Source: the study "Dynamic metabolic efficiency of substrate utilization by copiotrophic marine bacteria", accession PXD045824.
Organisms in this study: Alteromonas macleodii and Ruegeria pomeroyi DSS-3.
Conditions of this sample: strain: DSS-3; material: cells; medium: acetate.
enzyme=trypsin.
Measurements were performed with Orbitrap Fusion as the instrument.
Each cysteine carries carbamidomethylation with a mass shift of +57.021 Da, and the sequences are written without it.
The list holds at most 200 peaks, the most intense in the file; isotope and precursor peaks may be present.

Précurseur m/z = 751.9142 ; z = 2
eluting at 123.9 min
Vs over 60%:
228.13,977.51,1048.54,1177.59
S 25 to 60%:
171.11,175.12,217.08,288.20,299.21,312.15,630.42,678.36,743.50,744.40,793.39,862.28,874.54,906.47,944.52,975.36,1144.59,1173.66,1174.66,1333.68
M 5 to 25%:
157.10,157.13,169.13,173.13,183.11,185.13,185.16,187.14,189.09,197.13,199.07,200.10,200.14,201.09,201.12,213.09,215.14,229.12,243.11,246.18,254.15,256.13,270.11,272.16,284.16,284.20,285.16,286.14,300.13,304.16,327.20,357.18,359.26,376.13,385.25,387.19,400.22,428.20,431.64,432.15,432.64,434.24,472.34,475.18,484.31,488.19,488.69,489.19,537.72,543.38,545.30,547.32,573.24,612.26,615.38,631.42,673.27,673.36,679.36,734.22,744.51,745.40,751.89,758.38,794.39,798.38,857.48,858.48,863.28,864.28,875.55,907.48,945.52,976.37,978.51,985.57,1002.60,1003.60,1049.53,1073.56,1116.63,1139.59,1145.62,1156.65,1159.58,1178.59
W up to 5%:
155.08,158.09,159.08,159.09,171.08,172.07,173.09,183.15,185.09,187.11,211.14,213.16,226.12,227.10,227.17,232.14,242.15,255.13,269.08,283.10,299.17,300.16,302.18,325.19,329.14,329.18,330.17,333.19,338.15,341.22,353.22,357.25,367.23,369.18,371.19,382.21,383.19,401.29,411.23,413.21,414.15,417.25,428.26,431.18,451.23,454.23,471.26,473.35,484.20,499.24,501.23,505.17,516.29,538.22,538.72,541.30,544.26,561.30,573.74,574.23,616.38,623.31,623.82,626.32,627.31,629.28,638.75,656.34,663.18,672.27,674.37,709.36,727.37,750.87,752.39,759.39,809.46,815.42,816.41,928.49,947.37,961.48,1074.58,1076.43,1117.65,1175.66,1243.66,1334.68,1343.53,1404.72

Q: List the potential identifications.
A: DTLGNQMISALLVK
ID confidence: very strong, 99%
Other candidates: n/a

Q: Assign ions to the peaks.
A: y(6) at 630.42, b(2) at 217.08, y(11) at 1173.66, y(7) at 743.50, y(8) at 874.54, b(3)-H2O at 312.15, y(11) iso1 at 1174.66, b(2)-H2O at 199.07, y(2) at 246.18, y(3) at 359.26, a(2) at 189.09, TLG internal at 272.16, ISAL internal at 385.25, y(9) at 1002.60, y(8) iso1 at 875.55, y(10) at 1116.63, y(5) at 543.38, TLG-H2O internal at 254.15, y(6) iso1 at 631.42, GNQ internal at 300.13, y(7) iso1 at 744.51, y(9)-NH3 at 985.57, y(9) iso1 at 1003.60, LGN internal at 285.16, b(6)-NH3 at 612.26, y(11)-NH3 at 1156.65, b(4) at 387.19, b(5)-NH3 at 484.20, b(5) at 501.23, b(6) at 629.28, y(11) iso2 at 1175.66, b(3) at 330.17, b(4)-H2O at 369.18, LGNQ internal at 413.21
Probably co-isolated: VAGVEAALDMITTGR, charge 2, m/z 752.40; its peaks: b(2) at 171.11, y(1) at 175.12, b(3) at 228.13, y(2) at 232.14, b(4) at 327.20, y(3) at 333.19, y(4) at 434.24, y(5) at 547.32, y(6) at 678.36, y(7) at 793.39, y(8) at 906.47, y(9) at 977.51, y(10) at 1048.54, y(11) at 1177.59, y(13) at 1333.68, y(14) at 1404.72